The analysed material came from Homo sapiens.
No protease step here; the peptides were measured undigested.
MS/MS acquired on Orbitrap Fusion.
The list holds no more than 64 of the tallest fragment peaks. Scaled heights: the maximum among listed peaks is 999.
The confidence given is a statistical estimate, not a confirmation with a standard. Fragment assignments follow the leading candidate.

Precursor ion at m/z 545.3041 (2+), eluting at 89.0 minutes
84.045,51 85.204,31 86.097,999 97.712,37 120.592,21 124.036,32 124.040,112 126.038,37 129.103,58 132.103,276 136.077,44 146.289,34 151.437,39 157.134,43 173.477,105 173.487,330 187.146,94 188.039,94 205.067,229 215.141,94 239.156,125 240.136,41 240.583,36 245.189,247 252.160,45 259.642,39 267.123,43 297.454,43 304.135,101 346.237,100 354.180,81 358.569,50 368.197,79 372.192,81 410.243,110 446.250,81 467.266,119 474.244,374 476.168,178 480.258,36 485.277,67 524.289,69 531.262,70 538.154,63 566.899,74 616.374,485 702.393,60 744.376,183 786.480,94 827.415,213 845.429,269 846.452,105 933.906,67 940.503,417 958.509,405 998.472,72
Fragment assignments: immonium L/I (86.10), y1 (132.10), int. TL-CO (187.15), b2 (205.07), int. TL (215.14), b3-CH4SO (240.14), y2 (245.19), b3 (304.14), y3 (346.24), b5-CH4SO (410.24), a5 (446.25), b6-CH4SO (467.27), b5 (474.24), b7-CH4SO (524.29), b6 (531.26), y7 (616.37), b9 (744.38), y9 (786.48), b10-H2O (827.42), b10 (845.43), b11-H2O (940.50), b11 (958.51)
Proposed peptides:
- GM(+15.99)VGIGGGVTLL	99%
Mods: oxidation on M2; Formula: C47H84N12O15S; Explained intensity: 68%; Cleavages seen: 7 of 11; Protein's organism: Homo sapiens